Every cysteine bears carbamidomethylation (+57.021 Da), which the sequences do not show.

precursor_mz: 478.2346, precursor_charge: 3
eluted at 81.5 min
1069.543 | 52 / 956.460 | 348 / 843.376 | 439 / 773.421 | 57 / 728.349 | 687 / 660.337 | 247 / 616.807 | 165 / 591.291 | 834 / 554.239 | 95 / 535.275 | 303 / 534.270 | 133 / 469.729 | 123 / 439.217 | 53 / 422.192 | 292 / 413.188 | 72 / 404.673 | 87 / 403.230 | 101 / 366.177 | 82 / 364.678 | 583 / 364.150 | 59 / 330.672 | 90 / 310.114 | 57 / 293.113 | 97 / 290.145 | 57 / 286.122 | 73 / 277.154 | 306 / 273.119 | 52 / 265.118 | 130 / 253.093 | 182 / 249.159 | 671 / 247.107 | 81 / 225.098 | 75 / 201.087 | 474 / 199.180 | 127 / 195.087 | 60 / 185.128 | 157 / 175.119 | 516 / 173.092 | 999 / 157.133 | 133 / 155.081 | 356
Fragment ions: 175.12 y1, 290.15 y2, 403.23 y3, 534.27 y4, 591.29 y5, 728.35 y6, 364.68 y6++, 843.38 y7, 422.19 y7++, 956.46 y8, 1069.54 y9, 535.28 y9++, 616.81 y10++, 201.09 b2, 364.15 b3, 273.12 y2-NH3, 413.19 y7-H2O++, 469.73 y8-H2O++, 173.09 a2, 195.09 int. HG, 225.10 int. DH-CO, 249.16 int. YL-CO, 253.09 int. DH, 265.12 int. EY-CO, 277.15 int. YL, 293.11 int. EY, 310.11 int. DHG, 366.18 int. LDH
Ranked matches:
* AEYLLDHGMLDR (confidence 0.99)
Error: +0.2 ppm; Intensity explained: 84%; Backbone bonds with an ion: 10 of 11; From protein: Acetyl-coenzyme A carboxylase carboxyl transferase subunit beta (accD, Q5LLV4); Location: 250-261; Taxon: Ruegeria pomeroyi; Observed mass: 1431.682 Da; Residues the ladder does not order: A1-E2

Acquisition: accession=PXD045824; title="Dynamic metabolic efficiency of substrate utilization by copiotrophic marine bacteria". Organisms in this study: Alteromonas macleodii and Ruegeria pomeroyi DSS-3. Experimental condition: strain: DSS-3; material: cells; medium: glucose + acetate. The proteins were cleaved with trypsin. Instrument: Orbitrap Fusion.